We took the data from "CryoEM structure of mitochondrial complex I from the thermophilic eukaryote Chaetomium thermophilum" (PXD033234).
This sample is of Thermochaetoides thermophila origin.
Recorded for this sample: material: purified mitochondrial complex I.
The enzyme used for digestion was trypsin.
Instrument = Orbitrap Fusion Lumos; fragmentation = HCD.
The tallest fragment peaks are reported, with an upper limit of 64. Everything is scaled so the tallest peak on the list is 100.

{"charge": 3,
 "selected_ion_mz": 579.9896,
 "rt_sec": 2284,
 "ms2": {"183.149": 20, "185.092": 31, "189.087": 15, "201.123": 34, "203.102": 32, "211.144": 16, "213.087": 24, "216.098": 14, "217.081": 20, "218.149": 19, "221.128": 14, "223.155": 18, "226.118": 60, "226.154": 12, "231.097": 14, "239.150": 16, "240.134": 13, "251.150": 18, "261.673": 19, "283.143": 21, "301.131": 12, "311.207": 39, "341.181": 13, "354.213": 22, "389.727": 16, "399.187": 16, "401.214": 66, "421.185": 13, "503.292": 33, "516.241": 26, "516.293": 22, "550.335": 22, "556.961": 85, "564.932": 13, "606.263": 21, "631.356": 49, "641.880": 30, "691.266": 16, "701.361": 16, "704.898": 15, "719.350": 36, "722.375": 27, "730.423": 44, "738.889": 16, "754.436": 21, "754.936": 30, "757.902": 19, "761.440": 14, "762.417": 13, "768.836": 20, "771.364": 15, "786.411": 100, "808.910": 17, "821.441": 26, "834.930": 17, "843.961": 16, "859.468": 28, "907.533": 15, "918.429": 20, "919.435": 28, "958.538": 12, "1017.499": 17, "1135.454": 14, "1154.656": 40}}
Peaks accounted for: 201.123 -> y2-NH3, 203.102 -> a2, 213.087 -> b2-H2O, 218.149 -> y2, 231.097 -> b2, 341.181 -> b6^2, 354.213 -> internal PQK, 503.292 -> y13^3, 550.335 -> internal PQKPV, 631.356 -> y5, 641.880 -> y11^2, 730.423 -> y6, 754.436 -> y13^2, 754.936 -> y13^2 13C, 762.417 -> b7-H2O, 859.468 -> y7, 958.538 -> y8, 1154.656 -> y10
Plausible peptides: {"ETPQKPVVEVWNIAK": "high, 99%"}
Modifications: none
Precursor error: +0.5 ppm
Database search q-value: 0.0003
Source protein: Protein MLP1 homolog (MLP1, G0SA56)
Position in protein: 1799-1813